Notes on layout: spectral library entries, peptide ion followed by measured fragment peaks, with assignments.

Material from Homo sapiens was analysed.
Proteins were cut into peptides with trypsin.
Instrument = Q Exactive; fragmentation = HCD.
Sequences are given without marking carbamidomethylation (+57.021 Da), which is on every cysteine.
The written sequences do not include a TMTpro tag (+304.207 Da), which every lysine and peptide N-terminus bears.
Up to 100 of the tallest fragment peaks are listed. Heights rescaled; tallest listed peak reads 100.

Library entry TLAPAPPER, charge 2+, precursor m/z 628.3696
481.240;100% <y4-NH3+>
1100.615;87%
1095.597;71%
1099.611;71%
175.119;64% <y1+>
590.383;59% <b3+>
110.072;50%
1098.608;50%
498.267;42% <y4+>
438.234;39%
1094.597;39%
666.357;39% <y6+>
406.262;32% <b1+>
305.214;30% <whole tag>
758.472;29% <b5+>
519.346;27% <b2+>
384.188;26% <y3-NH3+>
230.170;25%
341.182;23%
737.394;20% <y7+>
451.320;18%
120.081;17%
1083.592;17%
342.166;13%
850.475;13% <y8+>
324.155;12% <internal PPE>
1078.573;12%
649.331;11% <y6-NH3+>
136.076;11%
158.092;10% <y1-NH3+>
227.102;10%
1082.593;10%
112.087;9% <R-NH3 immonium>
1077.574;9%
1026.572;9%
233.180;9%
730.478;9% <a5+>
169.097;9%
376.252;9%
951.529;8%
141.102;8%
1081.589;7%
116.071;7%
323.225;7%
244.129;7%
401.215;7% <y3+>
388.288;7%
562.389;7% <a3+>
226.118;6%
362.235;6%
232.177;6%
102.055;6% <E immonium>
434.256;6%
464.214;6%
501.337;6% <b2-H2O+>
1080.580;6%
195.113;6%
248.194;6%
378.266;6% <a1+>
687.439;6% <b4+>
101.071;5%
491.351;5% <a2+>
1127.603;5%
366.177;5%
360.210;5%
380.235;5%
1124.599;5%
505.294;5%
388.251;5%
606.311;5%
480.258;4% <y4-H2O+>
569.305;4% <y5+>
552.277;4% <y5-NH3+>
604.362;4%
161.809;4%
169.134;4%
701.414;4%
1056.588;4%
1126.604;4%
1024.566;4%
1123.592;4%
173.150;4%
609.404;4%
609.841;4%
720.371;4% <y7-NH3+>
199.108;4%
564.403;4%
1008.548;4%
197.128;4%
159.092;4%
220.108;4%
610.398;3%
1051.567;3%
409.385;3%
216.135;3%
344.221;3%
255.145;3%
287.135;3% <y2-NH3+>
179.169;3%
603.356;3%
P(correct): 99%

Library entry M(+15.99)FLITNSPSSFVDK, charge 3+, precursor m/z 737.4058
566.346;100% <y2+>
712.402;79% <b3+>
451.320;76% <y1+>
599.318;73% <b2+>
665.415;60% <y3+>
120.081;54% <F immonium>
825.486;51% <b4+>
452.250;38% <b1+>
648.404;38% <b3-CH4SO+>
254.113;37% <internal SPS-H2O>
136.076;35%
761.487;28% <b4-CH4SO+>
535.320;22% <b2-CH4SO+>
305.214;22% <whole tag>
185.092;21% <internal SP>
230.170;20%
157.097;18% <internal SP-CO>
812.483;17% <y4+>
167.081;16% <internal SP-H2O>
236.103;15%
356.705;15%
926.534;14% <b5+>
684.407;14% <a3+>
216.098;14% <internal TN>
303.129;12% <internal TNS>
388.288;12%
1083.601;12% <y7+>
207.113;12% <internal SF-CO>
272.124;12% <internal SPS>
388.251;12%
202.082;12% <internal NS>
899.516;12% <y5+>
1040.575;11% <b6+>
620.409;11%
1127.609;11% <b7+>
342.707;10%
758.509;10%
862.536;10% <b5-CH4SO+>
976.578;10% <b6-CH4SO+>
571.323;9% <a2+>
986.547;9% <y6+>
463.771;8%
564.306;7%
391.197;7%
285.119;7% <internal TNS-H2O>
1063.610;6% <b7-CH4SO+>
235.108;6% <internal SF>
908.523;6% <b5-H2O+>
373.187;6%
419.193;6% <internal PSSF>
219.149;6%
233.180;6%
661.457;6%
323.134;6%
139.087;6%
215.139;6% <internal IT>
375.209;6%
507.325;5%
749.411;5%
733.494;5%
797.491;5% <a4+>
565.347;5%
401.183;5%
844.525;5%
379.758;5%
481.309;5%
226.628;5%
376.251;5%
604.361;5%
323.224;5%
293.113;4%
157.061;4%
1109.594;4% <b7-H2O+>
1045.600;4%
304.129;4%
454.765;4%
448.727;4%
598.314;4%
450.316;4%
355.160;4%
711.400;4%
647.402;4% <y3-H2O+>
286.165;4%
341.145;4%
232.177;4%
751.427;4%
555.300;4%
677.342;4%
300.163;3%
110.072;3%
197.128;3% <internal IT-H2O>
1035.614;3%
286.103;3%
896.445;3%
609.387;3%
431.771;3%
174.087;3% <internal NS-CO>
548.336;3% <y2-H2O+>
601.317;3%
199.071;3%
P(correct): 99%

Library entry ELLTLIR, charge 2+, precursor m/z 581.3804
175.119;100% <y1+>
1001.616;82%
1006.634;79%
1005.630;55%
1004.628;54%
1000.617;36%
761.473;35% <b4+>
728.503;34% <y6+>
547.341;32% <b2+>
660.425;31% <b3+>
434.257;30% <b1+>
743.462;27% <b4-H2O+>
271.176;20% <y2-NH3+>
989.611;15%
158.092;14% <y1-NH3+>
988.608;13%
984.594;12%
328.223;12% <internal LLT>
983.593;12%
288.203;12% <y2+>
310.212;11% <internal LLT-H2O>
215.139;11%
120.081;11%
987.605;10%
199.181;10%
874.557;10% <b5+>
401.287;10% <y3+>
230.170;9%
932.591;9%
116.071;8%
227.175;8%
406.262;8% <a1+>
856.546;8% <b5-H2O+>
986.603;8%
502.334;8% <y4+>
156.113;7%
717.441;7%
420.242;7%
615.419;7% <y5+>
112.087;7% <R-NH3 immonium>
305.214;6% <whole tag>
384.261;6% <y3-NH3+>
1035.631;5%
110.072;5%
1034.630;5%
533.326;5%
485.308;5% <y4-NH3+>
1030.616;5%
1033.624;5%
441.307;5% <internal LLTL>
197.128;5%
423.297;5%
387.205;5%
115.087;5%
392.222;4%
519.345;4% <a2+>
1032.623;4%
632.430;4% <a3+>
372.234;4%
381.240;4%
962.606;4%
187.144;4%
957.586;4%
157.108;4% <y1-H2O+>
136.076;4%
233.180;4%
1029.613;4%
583.326;4%
929.579;3%
243.134;3%
961.605;3%
960.599;3%
588.344;3%
760.455;3%
451.321;3%
959.593;3%
477.312;3%
111.849;3%
364.229;3%
914.565;3%
274.119;3%
472.293;3%
359.209;3%
413.313;3%
111.292;3%
439.254;3%
307.131;3%
701.429;3%
646.409;2%
392.168;2%
606.352;2%
318.177;2%
711.479;2% <y6-NH3+>
500.289;2%
414.779;2%
111.960;2%
719.435;2%
273.121;2%
390.217;2%
475.306;2%
P(correct): 95%

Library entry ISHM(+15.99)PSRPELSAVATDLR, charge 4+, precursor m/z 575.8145
110.072;100% <H immonium>
288.203;76% <y2+>
175.119;33% <y1+>
505.330;32% <b2+>
451.320;19%
136.076;19%
305.214;16% <whole tag>
418.298;16% <b1+>
307.700;16%
477.264;15%
321.698;13% <b3++>
624.332;13%
120.081;12%
756.412;11% <y14++>
487.320;10% <b2-H2O+>
158.092;10% <y1-NH3+>
1224.624;8%
519.345;8%
271.177;7% <y2-NH3+>
169.134;7%
1171.632;7% <y11+>
390.303;6% <a1+>
112.087;6% <R-NH3 immonium>
797.437;6%
746.420;6%
642.387;6% <b3+>
102.055;6% <E immonium>
197.129;6%
230.170;6%
725.386;5%
538.351;5%
674.380;5% <y6+>
567.284;5% <internal PSRPE>
828.385;4%
596.338;4%
312.693;4% <b3-H2O++>
995.569;4%
614.394;4% <a3+>
155.082;4%
116.071;4%
388.288;4%
994.573;4%
406.262;4%
290.146;4%
143.118;4% <internal AV-CO>
767.938;4%
419.257;4%
737.409;4%
797.928;4%
832.451;4% <y8+>
504.276;4% <y4+>
778.413;3% <b11++>
989.546;3%
769.409;3% <b11-H2O++>
197.103;3% <internal SH-CO>
225.098;3% <internal SH>
296.197;3%
298.695;3%
179.093;3%
115.087;3%
341.193;3% <internal PSR>
646.857;3%
161.806;3%
838.437;3%
992.569;3%
627.332;3%
522.356;3%
227.102;3% <internal PE>
156.113;3%
745.419;3% <y7+>
284.160;3%
279.097;3%
420.241;3%
232.140;3%
781.929;3%
171.113;2% <internal AV>
324.166;2%
403.229;2% <y3+>
508.342;2%
564.402;2%
395.215;2% <b4++>
988.550;2%
157.108;2% <y1-H2O+>
1307.656;2%
201.123;2% <internal LS>
270.109;2%
945.531;2% <y9+>
810.445;2%
248.069;2%
767.404;2%
404.283;2%
226.118;2%
199.108;2% <internal PE-CO>
475.319;2%
171.149;2%
285.134;2%
111.056;2%
217.082;2% <internal TD>
157.097;2%
233.180;2%
P(correct): 99%